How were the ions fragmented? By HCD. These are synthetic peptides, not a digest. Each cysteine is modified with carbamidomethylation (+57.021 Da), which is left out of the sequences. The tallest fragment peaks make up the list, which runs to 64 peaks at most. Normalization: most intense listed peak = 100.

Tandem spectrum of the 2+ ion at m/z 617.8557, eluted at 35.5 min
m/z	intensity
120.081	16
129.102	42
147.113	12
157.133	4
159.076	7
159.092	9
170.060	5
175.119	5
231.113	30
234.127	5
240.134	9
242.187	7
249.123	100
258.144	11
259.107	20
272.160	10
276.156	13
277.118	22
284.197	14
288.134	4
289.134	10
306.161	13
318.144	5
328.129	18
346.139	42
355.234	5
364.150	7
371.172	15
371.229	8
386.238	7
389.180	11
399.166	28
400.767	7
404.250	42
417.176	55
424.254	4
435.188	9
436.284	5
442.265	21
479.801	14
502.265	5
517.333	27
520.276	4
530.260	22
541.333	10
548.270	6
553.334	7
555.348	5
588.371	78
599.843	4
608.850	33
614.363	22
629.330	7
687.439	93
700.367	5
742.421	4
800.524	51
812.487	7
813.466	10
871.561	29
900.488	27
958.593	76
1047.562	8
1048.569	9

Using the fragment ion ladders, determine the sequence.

The precursor, m/z 617.8557 with charge state 2+, has neutral mass 1233.697 Da.

y-ion ladder, read starting at the C-terminus, from H2O plus a proton (19.018):
y1 147.113: +128.095 = K
y2 276.156: +129.043 = E
y3 404.250: +128.094 = K
y4 517.333: +113.083 = L/I
y5 588.371: +71.038 = A
y6 687.439: +99.068 = V
y7 800.524: +113.085 = L/I
y8 871.561: +71.037 = A
y9 958.593: +87.032 = S
From: last y ion; to: whole peptide (MH+); difference: 276.11 = possibly E + F (order not shown)

Series: b; read from: N-terminus; start: a proton (1.007):
b2 277.118: +276.111 = possibly E + F (order not shown)
b3 364.150: +87.032 = S
b4 435.188: +71.038 = A
b5 548.270: +113.082 = L/I

Partial sequence: [276.111 Da]SALVALKEK. Read L as L or I.

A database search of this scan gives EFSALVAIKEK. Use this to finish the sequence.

276.111: EF, 276.111 by calculation
Peptide mass: 1233.697 Da (calculated).

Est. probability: 0.99
Identified fragments: 249.123 [a2]; 687.439 [y6]; 588.371 [y5]; 958.593 [y9]; 417.176 [b4-H2O]; 800.524 [y7]; 346.139 [b3-H2O]; 404.250 [y3]; 129.102 [y1-H2O]; 608.850 [precursor-H2O 2+]; 871.561 [y8]; 517.333 [y4]; 530.260 [b5-H2O]; 277.118 [b2]; 442.265 [internal-AIKE]; 259.107 [b2-H2O]; 120.081 [imm. F]; 284.197 [internal-ALV]; 479.801 [y9 2+]; 276.156 [y2]; 147.113 [y1]; 258.144 [y2-H2O]; 272.160 [internal-SAL]; 435.188 [b4]; 371.229 [internal-IKE]; 386.238 [y3-H2O]; 553.334 [y10 2+]; 629.330 [b6-H2O]; 364.150 [b3]; 400.767 [y7 2+]; 159.076 [internal-SA]; 242.187 [internal-IK]; 548.270 [b5]; 436.284 [y8 2+]; 700.367 [b7-H2O]; 355.234 [internal-ALVA]; 520.276 [a5]